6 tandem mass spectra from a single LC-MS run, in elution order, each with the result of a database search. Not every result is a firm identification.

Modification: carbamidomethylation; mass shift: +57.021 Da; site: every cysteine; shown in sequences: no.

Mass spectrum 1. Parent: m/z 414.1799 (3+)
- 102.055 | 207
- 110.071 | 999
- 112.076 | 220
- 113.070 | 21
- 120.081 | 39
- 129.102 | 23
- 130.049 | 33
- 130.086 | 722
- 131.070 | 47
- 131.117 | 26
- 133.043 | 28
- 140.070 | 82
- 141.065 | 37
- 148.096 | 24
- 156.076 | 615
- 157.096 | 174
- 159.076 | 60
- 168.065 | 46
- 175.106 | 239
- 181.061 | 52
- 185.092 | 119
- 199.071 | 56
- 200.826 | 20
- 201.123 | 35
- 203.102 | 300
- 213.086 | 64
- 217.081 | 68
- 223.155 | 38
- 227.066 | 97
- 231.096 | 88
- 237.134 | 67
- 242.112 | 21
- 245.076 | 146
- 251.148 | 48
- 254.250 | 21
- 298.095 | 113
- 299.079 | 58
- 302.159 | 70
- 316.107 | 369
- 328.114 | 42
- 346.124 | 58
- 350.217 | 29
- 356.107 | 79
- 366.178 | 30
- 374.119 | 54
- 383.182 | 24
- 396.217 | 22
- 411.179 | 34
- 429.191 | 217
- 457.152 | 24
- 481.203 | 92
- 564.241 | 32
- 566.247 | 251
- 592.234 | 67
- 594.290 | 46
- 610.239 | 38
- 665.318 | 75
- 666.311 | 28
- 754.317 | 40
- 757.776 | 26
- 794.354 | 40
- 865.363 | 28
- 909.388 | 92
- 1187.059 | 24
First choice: TTEDEVHICH (prob. 99%)
Calculated monoisotopic mass: 1239.5190 Da; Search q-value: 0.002; Residues the ladder does not order: none
Peak assignments:
- 102.055: E immonium
- 110.071: H immonium
- 133.043: C(cam) immonium
- 156.076: y1
- 175.106: a2
- 185.092: b2-H2O
- 203.102: b2
- 213.086: int TE-H2O
- 217.081: int ED-CO
- 223.155: int HI-CO
- 227.066: int ED-H2O
- 231.096: int TE
- 237.134: int VH
- 245.076: int ED
- 251.148: int HI
- 298.095: y2-H2O
- 316.107: y2
- 328.114: int TED-H2O
- 346.124: int TED
- 350.217: int VHI
- 356.107: int EDE-H2O
- 366.178: int EVH
- 374.119: int EDE
- 411.179: y3-H2O
- 429.191: y3
- 481.203: int DEVH
- 566.247: y4
- 665.318: y5
- 794.354: y6
- 909.388: y7

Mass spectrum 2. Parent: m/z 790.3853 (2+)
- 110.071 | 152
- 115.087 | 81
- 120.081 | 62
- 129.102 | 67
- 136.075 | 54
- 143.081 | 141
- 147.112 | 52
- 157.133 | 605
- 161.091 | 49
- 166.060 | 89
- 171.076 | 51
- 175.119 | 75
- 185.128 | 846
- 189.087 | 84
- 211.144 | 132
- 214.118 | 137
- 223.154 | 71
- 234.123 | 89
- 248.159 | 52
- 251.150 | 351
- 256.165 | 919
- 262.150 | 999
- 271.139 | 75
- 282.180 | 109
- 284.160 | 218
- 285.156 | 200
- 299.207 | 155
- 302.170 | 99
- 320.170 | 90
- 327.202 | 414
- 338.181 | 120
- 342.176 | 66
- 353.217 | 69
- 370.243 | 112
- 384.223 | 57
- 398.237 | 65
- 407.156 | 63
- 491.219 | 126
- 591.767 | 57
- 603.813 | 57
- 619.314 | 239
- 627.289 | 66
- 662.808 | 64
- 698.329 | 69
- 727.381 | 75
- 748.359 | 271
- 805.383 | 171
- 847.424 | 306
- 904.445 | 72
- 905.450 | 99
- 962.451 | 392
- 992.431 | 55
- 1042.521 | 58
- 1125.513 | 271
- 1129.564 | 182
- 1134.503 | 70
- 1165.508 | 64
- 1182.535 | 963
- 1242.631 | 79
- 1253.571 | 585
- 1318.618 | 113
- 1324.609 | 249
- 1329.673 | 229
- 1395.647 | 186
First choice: ALAAAGYDVEKNN[+0.9840]SR (prob. 98%)
Calculated monoisotopic mass: 1578.7638 Da; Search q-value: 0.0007; Residues the ladder does not order: A1-L2, N12-N13
Peak assignments:
- 115.087: int AA-CO
- 136.075: Y immonium
- 143.081: int AA
- 157.133: a2
- 175.119: y1
- 185.128: b2
- 214.118: int AAA
- 256.165: b3
- 262.150: y2
- 271.139: int AAAG
- 299.207: a4
- 327.202: b4
- 370.243: a5
- 398.237: b5
- 407.156: int AGYD
- 491.219: y4
- 591.767: y10²⁺
- 619.314: y5
- 627.289: y11²⁺
- 662.808: y12²⁺
- 698.329: y13²⁺
- 748.359: y6
- 847.424: y7
- 962.451: y8
- 1125.513: y9
- 1165.508: y10-NH3
- 1182.535: y10
- 1253.571: y11
- 1318.618: b13
- 1324.609: y12
- 1395.647: y13

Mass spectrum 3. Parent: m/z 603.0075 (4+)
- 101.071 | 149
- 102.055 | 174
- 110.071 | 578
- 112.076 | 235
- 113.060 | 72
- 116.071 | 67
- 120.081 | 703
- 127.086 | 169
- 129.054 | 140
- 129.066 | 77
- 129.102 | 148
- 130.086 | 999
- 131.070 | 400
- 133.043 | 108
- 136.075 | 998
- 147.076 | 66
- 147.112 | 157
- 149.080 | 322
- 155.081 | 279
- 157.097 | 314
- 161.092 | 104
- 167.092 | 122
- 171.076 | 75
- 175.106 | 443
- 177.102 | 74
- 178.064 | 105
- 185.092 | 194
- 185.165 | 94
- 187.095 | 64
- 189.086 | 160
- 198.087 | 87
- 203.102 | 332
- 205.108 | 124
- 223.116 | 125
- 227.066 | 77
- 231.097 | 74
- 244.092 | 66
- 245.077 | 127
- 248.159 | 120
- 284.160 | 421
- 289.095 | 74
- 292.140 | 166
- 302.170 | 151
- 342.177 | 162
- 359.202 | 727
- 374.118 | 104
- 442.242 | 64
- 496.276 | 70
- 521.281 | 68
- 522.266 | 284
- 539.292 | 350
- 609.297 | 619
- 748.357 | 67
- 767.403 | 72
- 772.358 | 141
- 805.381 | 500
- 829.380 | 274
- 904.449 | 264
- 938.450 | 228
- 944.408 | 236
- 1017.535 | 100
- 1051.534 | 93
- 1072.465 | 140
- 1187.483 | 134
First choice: TTEDEVHICHN[+0.9840]QDGYSYPSR (prob. 75%) / TTEDEVHICHNQDGYSYPSR isolated at M+1 (prob. 5%)
Peak assignments (top candidate):
- 101.071: Q immonium
- 102.055: E immonium
- 110.071: H immonium
- 133.043: C(cam) immonium
- 136.075: Y immonium
- 175.106: a2
- 185.092: b2-H2O
- 203.102: b2
- 342.177: y3-NH3
- 359.202: y3
- 374.118: int EDE
- 522.266: y4
- 609.297: y5
- 772.358: y6
- 829.380: y7
- 944.408: y8
- 1072.465: y9
- 1187.483: y10

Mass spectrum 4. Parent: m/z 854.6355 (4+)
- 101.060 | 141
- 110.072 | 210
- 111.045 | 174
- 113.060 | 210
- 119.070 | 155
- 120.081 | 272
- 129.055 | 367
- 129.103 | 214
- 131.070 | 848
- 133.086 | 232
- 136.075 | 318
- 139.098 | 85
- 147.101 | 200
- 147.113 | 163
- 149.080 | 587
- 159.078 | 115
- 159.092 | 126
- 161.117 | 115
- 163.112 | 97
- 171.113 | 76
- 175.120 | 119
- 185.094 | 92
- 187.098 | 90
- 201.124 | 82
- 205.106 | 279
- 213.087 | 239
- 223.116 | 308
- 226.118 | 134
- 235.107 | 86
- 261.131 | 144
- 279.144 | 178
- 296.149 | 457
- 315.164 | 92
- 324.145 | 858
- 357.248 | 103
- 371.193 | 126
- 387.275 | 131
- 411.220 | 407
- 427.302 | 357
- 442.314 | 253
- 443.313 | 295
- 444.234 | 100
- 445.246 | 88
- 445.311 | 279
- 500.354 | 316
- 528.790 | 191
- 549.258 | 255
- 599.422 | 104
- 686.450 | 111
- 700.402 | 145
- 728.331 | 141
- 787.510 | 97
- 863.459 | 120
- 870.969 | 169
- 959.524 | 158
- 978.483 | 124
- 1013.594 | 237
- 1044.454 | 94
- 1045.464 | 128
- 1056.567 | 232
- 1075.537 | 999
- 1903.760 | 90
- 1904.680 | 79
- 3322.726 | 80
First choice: HWPGAPEDQDDKDGGDFSGTGGLPDYSAANPIK isolated at M+1 (prob. 90%)
Calculated monoisotopic mass: 3413.5073 Da; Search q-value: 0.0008; Residues the ladder does not order: H1-W2, P3-A5, P6-L23, S27-N30, P31-I32
Peak assignments:
- 110.072: H immonium
- 120.081: F immonium
- 129.103: y1-H2O
- 136.075: Y immonium
- 147.113: y1
- 159.092: W immonium
- 226.118: int PGA
- 296.149: a2
- 324.145: b2
- 357.248: y3
- 549.258: b5
- 700.402: y7
- 863.459: y8
- 978.483: y9
- 1075.537: y10

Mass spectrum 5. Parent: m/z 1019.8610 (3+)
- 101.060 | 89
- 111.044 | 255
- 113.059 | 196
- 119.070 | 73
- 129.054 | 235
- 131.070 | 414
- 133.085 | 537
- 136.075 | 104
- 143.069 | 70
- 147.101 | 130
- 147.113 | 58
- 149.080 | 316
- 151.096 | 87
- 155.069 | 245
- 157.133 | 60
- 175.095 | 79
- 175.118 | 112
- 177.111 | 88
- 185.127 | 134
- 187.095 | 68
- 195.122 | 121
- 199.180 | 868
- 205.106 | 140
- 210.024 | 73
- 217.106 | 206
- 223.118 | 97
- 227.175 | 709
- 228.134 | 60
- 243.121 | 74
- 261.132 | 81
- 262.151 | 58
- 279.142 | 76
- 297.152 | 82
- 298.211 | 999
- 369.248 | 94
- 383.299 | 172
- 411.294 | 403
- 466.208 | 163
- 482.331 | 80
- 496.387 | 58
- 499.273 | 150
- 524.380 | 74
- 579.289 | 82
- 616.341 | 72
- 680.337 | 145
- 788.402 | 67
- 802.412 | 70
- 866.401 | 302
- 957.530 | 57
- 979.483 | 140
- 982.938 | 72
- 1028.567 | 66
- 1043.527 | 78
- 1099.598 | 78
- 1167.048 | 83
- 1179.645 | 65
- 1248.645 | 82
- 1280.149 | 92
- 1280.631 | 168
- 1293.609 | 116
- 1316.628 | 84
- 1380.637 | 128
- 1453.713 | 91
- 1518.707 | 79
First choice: LIALLAN[+0.9840]GEFHSGEQLGETLGM[+15.9949]SRAAINK (prob. 30%) / LIALLANGEFHSGEQLGETLGM[+15.9949]SRAAIN[+0.9840]K (prob. 20%)
Peak assignments (top candidate):
- 147.113: y1
- 199.180: a2
- 227.175: b2
- 298.211: b3
- 369.248: int ALLA
- 383.299: a4
- 411.294: b4
- 496.387: a5
- 524.380: b5
- 1453.713: b14

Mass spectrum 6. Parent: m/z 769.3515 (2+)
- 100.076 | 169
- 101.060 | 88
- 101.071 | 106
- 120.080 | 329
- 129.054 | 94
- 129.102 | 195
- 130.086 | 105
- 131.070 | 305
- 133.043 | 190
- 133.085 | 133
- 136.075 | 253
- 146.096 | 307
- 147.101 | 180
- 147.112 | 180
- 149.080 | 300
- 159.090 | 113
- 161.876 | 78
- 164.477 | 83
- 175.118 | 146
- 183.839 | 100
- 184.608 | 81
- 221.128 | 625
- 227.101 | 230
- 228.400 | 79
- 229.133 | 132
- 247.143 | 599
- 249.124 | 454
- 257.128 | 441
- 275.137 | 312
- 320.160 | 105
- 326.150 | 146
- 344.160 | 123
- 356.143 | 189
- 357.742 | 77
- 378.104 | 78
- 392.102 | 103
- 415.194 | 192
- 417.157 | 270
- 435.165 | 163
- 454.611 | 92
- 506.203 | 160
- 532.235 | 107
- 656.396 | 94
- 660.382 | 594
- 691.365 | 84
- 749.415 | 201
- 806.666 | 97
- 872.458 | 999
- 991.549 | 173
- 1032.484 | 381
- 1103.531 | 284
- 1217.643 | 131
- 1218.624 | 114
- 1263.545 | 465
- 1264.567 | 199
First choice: [+26.0157]-FTCACPDGMLLAR (prob. 85%)
Calculated monoisotopic mass: 1536.6887 Da; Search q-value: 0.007; Residues the ladder does not order: F1-T2, P6-D7, G8-A12
Peak assignments:
- 120.080: F immonium
- 133.043: C(cam) immonium
- 146.096: a1
- 175.118: y1
- 247.143: a2
- 257.128: b2-H2O
- 275.137: b2
- 392.102: int CAC
- 417.157: b3-H2O
- 435.165: b3
- 506.203: b4
- 660.382: y6
- 872.458: y8
- 1032.484: y9
- 1103.531: y10
- 1263.545: y11

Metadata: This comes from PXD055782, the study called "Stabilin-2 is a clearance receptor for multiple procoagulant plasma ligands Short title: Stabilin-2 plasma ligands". The biological material was derived from Homo sapiens. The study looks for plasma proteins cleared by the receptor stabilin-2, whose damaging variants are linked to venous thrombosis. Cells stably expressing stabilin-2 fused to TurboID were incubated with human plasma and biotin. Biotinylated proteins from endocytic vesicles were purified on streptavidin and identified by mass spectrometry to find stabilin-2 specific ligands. Streptavidin bead pull-down of biotinylated proteins, on-bead DTT reduction, chloroacetamide alkylation, trypsin digestion, C18 desalting; nano-LC on 50 cm PepMap C18, 180 min gradient, Q Exactive HF data-dependent MS/MS. Proteolytic enzyme: trypsin. Fragmentation method: HCD.